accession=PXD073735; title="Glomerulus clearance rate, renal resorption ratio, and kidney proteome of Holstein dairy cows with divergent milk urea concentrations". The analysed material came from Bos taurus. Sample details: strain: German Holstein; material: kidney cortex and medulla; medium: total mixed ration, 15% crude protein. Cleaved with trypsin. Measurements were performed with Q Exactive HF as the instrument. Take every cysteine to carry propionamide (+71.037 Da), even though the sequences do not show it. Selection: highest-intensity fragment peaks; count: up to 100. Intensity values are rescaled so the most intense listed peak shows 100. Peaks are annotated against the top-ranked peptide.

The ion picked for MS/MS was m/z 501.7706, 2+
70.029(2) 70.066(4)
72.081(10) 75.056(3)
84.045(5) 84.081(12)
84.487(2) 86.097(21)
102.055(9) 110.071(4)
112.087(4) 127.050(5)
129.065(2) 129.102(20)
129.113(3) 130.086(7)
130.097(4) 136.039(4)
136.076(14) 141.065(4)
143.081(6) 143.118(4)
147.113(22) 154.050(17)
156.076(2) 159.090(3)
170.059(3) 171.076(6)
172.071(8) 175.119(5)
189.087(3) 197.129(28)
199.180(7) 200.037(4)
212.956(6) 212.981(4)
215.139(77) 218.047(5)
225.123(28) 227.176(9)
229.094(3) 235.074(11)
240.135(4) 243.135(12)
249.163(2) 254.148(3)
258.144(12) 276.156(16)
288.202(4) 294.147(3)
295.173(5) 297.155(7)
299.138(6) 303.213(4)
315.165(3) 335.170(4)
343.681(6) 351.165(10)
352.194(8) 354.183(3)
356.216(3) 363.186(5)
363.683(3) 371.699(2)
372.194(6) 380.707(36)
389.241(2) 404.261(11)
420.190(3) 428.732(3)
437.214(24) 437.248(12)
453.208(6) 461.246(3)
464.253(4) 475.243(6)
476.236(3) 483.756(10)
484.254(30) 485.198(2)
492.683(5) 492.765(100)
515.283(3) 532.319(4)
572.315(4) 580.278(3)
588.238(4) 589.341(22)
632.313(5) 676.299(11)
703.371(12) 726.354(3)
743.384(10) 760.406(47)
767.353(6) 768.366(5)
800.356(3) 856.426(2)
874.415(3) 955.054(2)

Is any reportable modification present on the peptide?
No, nothing to report.

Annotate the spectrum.
147.113 = y1 +K, 303.213 = y2 +R, 404.261 = y3 +T, 532.319 = y4 +Q, 589.341 = y5 +G, 295.173 = y5++, 352.194 = y6++ +N, 760.406 = y7 +G, 380.707 = y7++, 437.248 = y8++ +L, 243.135 = b2 +EL, 856.426 = b8, 129.102 = y1-H2O, 130.086 = y1-NH3, 572.315 = y5-NH3, 343.681 = y6-NH3++, 743.384 = y7-NH3, 371.699 = y7-H2O++, 372.194 = y7-NH3++, 428.732 = y8-NH3++, 225.123 = b2-H2O, 453.208 = b5-H2O, 102.055 = a1, 215.139 = a2, 492.765 = precursor-H2O++, 172.071 = int(GN), 229.094 = int(GNG), 84.045 = imm E-H2O, 84.081 = imm K-NH3, 86.097 = imm L/I, 112.087 = imm R-NH3, 129.113 = imm R

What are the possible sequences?
ELGNGQTRK
Certainty: confident
Also possible: -

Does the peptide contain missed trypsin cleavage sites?
1 missed, following R8.